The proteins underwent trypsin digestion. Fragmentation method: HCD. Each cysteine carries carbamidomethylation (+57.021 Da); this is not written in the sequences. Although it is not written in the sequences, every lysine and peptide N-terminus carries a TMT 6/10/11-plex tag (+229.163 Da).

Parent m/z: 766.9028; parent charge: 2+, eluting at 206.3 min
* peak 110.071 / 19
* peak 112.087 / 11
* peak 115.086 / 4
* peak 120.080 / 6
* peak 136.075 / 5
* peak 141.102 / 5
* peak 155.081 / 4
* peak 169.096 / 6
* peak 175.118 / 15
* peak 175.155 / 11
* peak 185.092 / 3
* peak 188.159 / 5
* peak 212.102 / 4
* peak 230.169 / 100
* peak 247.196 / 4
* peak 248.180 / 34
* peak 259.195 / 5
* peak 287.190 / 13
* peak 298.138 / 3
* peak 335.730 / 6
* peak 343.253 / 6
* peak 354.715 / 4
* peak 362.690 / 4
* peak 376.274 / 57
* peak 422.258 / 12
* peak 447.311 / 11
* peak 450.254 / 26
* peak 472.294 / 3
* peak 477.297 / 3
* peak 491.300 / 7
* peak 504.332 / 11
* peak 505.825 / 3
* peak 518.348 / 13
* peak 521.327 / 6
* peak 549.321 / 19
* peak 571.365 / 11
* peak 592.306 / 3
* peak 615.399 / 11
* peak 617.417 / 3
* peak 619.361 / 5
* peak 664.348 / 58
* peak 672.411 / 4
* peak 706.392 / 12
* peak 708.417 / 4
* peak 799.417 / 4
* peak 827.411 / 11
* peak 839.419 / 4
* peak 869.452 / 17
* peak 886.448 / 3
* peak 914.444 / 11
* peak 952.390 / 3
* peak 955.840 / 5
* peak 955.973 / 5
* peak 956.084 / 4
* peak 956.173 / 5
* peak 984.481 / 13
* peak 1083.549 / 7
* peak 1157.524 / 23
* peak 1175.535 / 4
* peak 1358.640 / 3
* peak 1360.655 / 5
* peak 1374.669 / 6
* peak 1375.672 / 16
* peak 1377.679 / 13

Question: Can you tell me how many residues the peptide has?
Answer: Peptide length = 9 residues.

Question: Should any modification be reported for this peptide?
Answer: No modifications to list.

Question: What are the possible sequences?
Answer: GYVDYSQDK
Conf.: 0.99

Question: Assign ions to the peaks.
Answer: immonium Y 136.075, intact tag 230.169, a1 259.195, b1 287.190, y1 376.274, a2 422.258, b2 450.254, y2 491.300, a3 521.327, b3 549.321, y3 619.361, b4 664.348, y4 706.392, a5 799.417, b5 827.411, y5 869.452, a6 886.448, b6 914.444, y6 984.481, y7 1083.549, b8 1157.524

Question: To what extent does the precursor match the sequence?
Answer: Compared with the calculated m/z (766.9035), the error amounts to -0.9 ppm.

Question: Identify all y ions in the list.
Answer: y1, y2, y3, y4, y5, y6 and y7.

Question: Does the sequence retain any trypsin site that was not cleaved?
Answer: No site was missed.

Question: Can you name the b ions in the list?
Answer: b1, b2, b3, b4, b5, b6 and b8.